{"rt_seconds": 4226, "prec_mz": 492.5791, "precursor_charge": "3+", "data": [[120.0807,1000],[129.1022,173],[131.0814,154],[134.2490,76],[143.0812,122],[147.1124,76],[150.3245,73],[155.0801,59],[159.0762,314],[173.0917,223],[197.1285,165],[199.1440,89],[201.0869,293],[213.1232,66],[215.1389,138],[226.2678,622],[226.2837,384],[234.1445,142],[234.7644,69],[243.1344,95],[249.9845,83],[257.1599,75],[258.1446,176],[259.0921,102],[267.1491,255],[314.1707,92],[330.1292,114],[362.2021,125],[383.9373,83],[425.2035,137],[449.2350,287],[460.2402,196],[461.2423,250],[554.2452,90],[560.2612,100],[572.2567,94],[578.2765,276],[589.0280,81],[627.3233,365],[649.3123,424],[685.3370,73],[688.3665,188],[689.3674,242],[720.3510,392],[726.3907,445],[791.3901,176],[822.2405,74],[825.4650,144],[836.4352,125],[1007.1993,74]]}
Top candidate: ELAEELAAAESSQK - 0.99
Elemental formula: C61H102N16O26 | Cleavages seen: 10 of 13 | Precursor neutral mass: 1474.715 Da | Order not shown by the fragments: E1-L2, S12-Q13
Peak annotations: 129.1022 -> y1-H2O | 147.1124 -> y1 | 173.0917 -> y3-NH3^2 | 215.1389 -> a2 | 243.1344 -> b2 | 257.1599 -> y2-H2O | 258.1446 -> y2-NH3 | 314.1707 -> b3 | 330.1292 -> internal AEE | 362.2021 -> y3 | 425.2035 -> b4-H2O | 449.2350 -> y4 | 554.2452 -> b5-H2O | 560.2612 -> y5-H2O | 572.2567 -> b5 | 578.2765 -> y5 | 649.3123 -> y6 | 685.3370 -> b6 | 720.3510 -> y7 | 791.3901 -> y8

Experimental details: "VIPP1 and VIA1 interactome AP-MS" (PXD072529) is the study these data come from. Species listed for the study: Synechocystis sp. PCC 6803 and Chlamydomonas reinhardtii. Experimental condition: extract: co-immunoprecipitation eluate, in-gel trypsin digest. The protease used was trypsin. MS/MS fragmentation: HCD.